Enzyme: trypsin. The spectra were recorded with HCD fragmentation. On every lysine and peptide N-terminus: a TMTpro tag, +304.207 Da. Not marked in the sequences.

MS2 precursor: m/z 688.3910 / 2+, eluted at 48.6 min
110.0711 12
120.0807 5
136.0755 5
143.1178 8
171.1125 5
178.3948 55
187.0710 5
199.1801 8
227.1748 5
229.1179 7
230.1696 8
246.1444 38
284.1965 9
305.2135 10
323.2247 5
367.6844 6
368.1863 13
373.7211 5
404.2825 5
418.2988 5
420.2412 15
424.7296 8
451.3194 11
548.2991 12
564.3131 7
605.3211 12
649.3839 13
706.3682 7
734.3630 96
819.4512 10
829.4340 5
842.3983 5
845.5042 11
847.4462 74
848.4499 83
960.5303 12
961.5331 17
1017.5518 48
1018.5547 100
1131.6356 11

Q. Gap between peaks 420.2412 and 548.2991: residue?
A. The observed gap, 128.0579, agrees with the residue mass of glutamine (Q), 128.0586.

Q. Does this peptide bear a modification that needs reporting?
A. No reportable modification.

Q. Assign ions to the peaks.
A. 246.1444: y2; 420.2412: b1; 548.2991: b2; 605.3211: b3; 734.3630: b4; 847.4462: b5; 960.5303: b6; 1017.5518: b7; 229.1179: y2-NH3; 829.4340: b5-H2O; 706.3682: a4; 819.4512: a5; 143.1178: internal IG-CO; 171.1125: internal IG; 187.0710: internal GE; 199.1801: internal LI-CO; 227.1748: internal LI; 284.1965: internal LIG; 305.2135: tag ion

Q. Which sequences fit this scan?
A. DQGELIGILN (prob. 0.99)

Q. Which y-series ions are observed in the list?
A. y2.

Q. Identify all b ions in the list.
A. b1, b2, b3, b4, b5, b6 and b7.

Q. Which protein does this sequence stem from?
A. NADH-cytochrome b5 reductase 2 (MCR1, P36060), residues 281 to 290.